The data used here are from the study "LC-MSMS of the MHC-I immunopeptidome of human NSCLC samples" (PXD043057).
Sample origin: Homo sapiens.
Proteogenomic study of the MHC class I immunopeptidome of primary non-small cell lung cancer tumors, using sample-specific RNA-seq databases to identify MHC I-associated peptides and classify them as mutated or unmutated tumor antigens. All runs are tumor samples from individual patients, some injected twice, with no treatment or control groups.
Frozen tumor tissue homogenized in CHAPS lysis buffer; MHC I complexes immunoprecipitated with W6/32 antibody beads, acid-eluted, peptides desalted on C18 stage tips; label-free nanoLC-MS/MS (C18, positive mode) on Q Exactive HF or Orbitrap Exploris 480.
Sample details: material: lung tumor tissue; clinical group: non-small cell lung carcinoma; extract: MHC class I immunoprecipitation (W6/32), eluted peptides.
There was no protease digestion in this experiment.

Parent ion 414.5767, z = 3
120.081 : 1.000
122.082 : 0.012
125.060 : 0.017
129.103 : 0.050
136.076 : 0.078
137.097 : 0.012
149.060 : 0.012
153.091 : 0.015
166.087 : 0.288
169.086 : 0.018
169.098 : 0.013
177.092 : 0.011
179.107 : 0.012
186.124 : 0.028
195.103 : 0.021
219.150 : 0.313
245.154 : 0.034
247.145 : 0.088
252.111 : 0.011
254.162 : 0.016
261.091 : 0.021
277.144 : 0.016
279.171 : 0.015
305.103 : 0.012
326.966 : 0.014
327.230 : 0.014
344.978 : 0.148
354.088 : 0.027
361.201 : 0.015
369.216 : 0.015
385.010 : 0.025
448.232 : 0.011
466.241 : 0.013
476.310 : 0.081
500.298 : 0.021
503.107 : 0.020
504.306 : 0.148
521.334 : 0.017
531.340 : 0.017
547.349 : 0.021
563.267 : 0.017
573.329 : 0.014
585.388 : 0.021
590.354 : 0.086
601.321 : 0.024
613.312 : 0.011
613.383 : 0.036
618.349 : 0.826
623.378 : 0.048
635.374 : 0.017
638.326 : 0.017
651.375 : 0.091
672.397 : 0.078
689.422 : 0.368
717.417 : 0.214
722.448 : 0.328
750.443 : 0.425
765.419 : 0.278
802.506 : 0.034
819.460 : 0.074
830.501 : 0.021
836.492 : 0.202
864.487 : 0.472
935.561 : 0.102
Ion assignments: {"166.087": "y(1) +F", "279.171": "y(2) +L", "247.145": "b(2) +VF", "500.298": "b(4) +PR", "613.383": "b(5) +L", "750.443": "b(6) +H", "864.487": "b(7) +N", "219.150": "a(2)", "585.388": "a(5)", "722.448": "a(6)", "836.492": "a(7)", "252.111": "internal HN", "254.162": "internal PR", "504.306": "internal PRLH", "618.349": "internal PRLHN", "717.417": "internal PRLHNV", "120.081": "immonium F"}
Sequence: VFPRLHNVLF 99%
Formula: C61H92N16O12
Error: +0.2 ppm
Explained intensity: 68%
Source protein: Unhealthy ribosome biogenesis protein 2 homolog (URB2, Q14146)
Observed mass: 1240.708 Da
Residues whose order the peaks leave open: V1-F2, P3-R4